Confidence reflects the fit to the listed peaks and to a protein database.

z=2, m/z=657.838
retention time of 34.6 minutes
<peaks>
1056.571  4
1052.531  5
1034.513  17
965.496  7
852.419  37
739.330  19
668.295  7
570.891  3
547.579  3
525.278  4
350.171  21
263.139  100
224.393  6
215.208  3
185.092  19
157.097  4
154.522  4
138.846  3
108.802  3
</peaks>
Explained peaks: 263.139 is y2+ +PF; 350.171 is y3+ +S; 668.295 is b6+; 739.330 is b7+ +A; 852.419 is b8+ +L; 965.496 is b9+ +I; 1052.531 is b10+ +S; 1034.513 is b10-H2O+; 157.097 is internal-SP-CO; 185.092 is internal-SP
Leading candidate: VQTSHDALISPF [fairly high, 90%]
Chemical formula: C59H91N15O19
Calculated mass: 1313.6616 Da
Backbone bonds with an ion: 5 of 11
From protein: Uncharacterized protein (ANN_25590, A0ABQ8S1N6)
Organism: Periplaneta americana
Measured neutral mass: 1313.661 Da
Termini: one end was not made by the enzyme
Residues whose order the peaks leave open: V1-D6, P11-F12

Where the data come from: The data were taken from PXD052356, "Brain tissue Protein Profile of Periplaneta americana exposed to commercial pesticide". Organism: Periplaneta americana. Conditions of this sample: material: brain tissue; treatment: commercial pesticide (Laxman Rekha). Protein digestion was performed with trypsin. Instrument and fragmentation method: Q Exactive, HCD.